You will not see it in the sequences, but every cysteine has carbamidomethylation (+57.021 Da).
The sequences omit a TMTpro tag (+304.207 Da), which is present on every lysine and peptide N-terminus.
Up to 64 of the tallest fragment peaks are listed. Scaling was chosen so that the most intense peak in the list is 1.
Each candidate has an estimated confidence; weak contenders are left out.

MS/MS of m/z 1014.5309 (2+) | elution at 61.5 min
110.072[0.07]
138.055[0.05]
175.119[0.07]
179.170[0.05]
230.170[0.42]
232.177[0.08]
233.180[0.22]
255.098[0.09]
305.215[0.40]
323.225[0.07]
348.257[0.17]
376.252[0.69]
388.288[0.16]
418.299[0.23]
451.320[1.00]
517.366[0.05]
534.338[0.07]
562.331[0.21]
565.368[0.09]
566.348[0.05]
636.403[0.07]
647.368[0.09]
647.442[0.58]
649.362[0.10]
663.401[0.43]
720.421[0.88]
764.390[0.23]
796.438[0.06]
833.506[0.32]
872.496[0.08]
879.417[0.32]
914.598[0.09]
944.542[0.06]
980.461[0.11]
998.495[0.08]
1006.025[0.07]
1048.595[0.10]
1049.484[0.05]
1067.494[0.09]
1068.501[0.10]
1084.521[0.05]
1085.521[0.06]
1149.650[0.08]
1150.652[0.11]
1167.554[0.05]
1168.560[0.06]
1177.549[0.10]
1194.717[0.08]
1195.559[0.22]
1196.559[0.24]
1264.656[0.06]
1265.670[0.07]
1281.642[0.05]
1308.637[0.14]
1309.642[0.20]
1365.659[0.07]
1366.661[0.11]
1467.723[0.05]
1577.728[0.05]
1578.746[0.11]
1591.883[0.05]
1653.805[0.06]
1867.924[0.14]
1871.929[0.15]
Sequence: AWSDDTSQLGPDK (confidence 99%)
PTMs: only the fixed ones | Chemical formula: C76[13C]14H140N18[15N]4O30 | Calculated monoisotopic mass: 2027.0457 Da | Matched intensity: 64% | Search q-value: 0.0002 | Precursor neutral mass: 2027.047 Da | Stretches of unproven order: none
Peak annotations: 451.32 [y1], 566.35 [y2], 663.40 [y3], 720.42 [y4], 833.51 [y5], 1048.60 [y7], 1149.65 [y8], 376.25 [b1], 562.33 [b2], 649.36 [b3], 764.39 [b4], 879.42 [b5], 980.46 [b6], 1067.49 [b7], 1195.56 [b8], 1308.64 [b9], 1365.66 [b10], 1577.73 [b12], 944.54 [y6-NH3], 1049.48 [b7-H2O], 1177.55 [b8-H2O], 348.26 [a1], 534.34 [a2], 1167.55 [a8], 1006.03 [precursor-NH3^2], 305.22 [cleaved tag], 1068.50 [b7+i], 1168.56 [a8+i], 1196.56 [b8+i], 1309.64 [b9+i], 1366.66 [b10+i]

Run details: Conditions of this sample: organism: Homo sapiens; influenza A virus; strain: A549; material: cells; fraction: F13. Digestion enzyme: trypsin. Fragmentation used: HCD.